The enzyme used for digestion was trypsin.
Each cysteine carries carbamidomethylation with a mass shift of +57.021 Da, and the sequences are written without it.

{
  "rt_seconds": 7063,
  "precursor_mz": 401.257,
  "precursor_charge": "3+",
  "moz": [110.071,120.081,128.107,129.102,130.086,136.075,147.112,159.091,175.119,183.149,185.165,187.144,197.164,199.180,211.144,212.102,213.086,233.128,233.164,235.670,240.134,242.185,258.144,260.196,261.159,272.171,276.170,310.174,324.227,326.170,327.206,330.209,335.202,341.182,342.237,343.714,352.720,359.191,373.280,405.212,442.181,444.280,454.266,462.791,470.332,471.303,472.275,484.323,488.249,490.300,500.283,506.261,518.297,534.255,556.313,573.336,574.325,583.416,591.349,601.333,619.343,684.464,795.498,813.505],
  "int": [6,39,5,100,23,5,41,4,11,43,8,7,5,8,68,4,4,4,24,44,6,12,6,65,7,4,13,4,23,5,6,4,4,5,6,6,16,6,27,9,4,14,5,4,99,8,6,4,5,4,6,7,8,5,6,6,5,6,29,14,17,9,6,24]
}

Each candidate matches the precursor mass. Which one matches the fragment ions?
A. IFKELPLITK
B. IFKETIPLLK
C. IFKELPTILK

Answer: B

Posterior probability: 99%
Marked peaks:
y1-H2O	129.102
y4	470.332
int(IP)	211.144
y2	260.196
y4^2	235.670
int(IP-CO)	183.149
y1	147.112
imm F	120.081
a5	591.349
y3	373.280
a2	233.164
y7	813.505
int(IPL)	324.227
y1-NH3	130.086
b5	619.343
b5-H2O	601.333
int(FK)	276.170
y2-H2O	242.185
int(FKE)	405.212
y6	684.464
y8^2	471.303
b4	518.297
int(FKET)	506.261
b2	261.159
y3^2	187.144
y7-H2O	795.498
int(KETI)	472.275
int(KET)	359.191
int(KE-H2O)	240.134
y5	583.416
b4-H2O	500.283
int(KE)	258.144
int(KET-H2O)	341.182
y8-NH3^2	462.791
b5^2	310.174
a4	490.300